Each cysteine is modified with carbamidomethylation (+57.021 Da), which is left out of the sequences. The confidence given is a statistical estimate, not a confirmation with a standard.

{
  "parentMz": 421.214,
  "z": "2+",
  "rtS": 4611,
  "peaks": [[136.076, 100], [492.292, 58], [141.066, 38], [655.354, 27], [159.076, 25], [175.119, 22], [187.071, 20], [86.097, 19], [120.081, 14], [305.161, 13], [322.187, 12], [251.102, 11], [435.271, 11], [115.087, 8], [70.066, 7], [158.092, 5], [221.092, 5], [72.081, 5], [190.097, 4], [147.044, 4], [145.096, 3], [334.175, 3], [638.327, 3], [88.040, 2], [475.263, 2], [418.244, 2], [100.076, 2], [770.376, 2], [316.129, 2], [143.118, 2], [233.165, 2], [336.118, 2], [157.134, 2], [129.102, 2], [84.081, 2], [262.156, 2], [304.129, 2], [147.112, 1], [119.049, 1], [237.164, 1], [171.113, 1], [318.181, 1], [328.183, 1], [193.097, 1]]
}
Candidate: ADYGLFR - 0.99
Molecular formula: C39H56N10O11
Calculated mass: 840.4130 Da
Matched intensity: 78%
Backbone bonds with an ion: 6 of 6
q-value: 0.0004
Observed mass: 840.413 Da
Stretches of unproven order: none
Explained peaks: immonium Y = 136.076 | y4 = 492.292 | y5 = 655.354 | a2 = 159.076 | y1 = 175.119 | b2 = 187.071 | immonium L/I = 86.097 | immonium F = 120.081 | y2-NH3 = 305.161 | y2 = 322.187 | y3 = 435.271 | y1-NH3 = 158.092 | int(YG) = 221.092 | int(YGL) = 334.175 | y5-NH3 = 638.327 | immonium D = 88.040 | y4-NH3 = 475.263 | y3-NH3 = 418.244 | y6 = 770.376 | int(GL-CO) = 143.118 | int(DYG) = 336.118 | int(GL) = 171.113 | int(GLF) = 318.181 | y5 2+ = 328.183 | int(YG-CO) = 193.097

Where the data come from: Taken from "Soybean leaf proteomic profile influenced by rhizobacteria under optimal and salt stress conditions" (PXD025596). The sample comes from Glycine max. Sample details: material: leaf; setting: growth chamber, vermiculite; time: 28 days after planting. Proteolysis: trypsin. For these measurements the instrument was Q Exactive HF.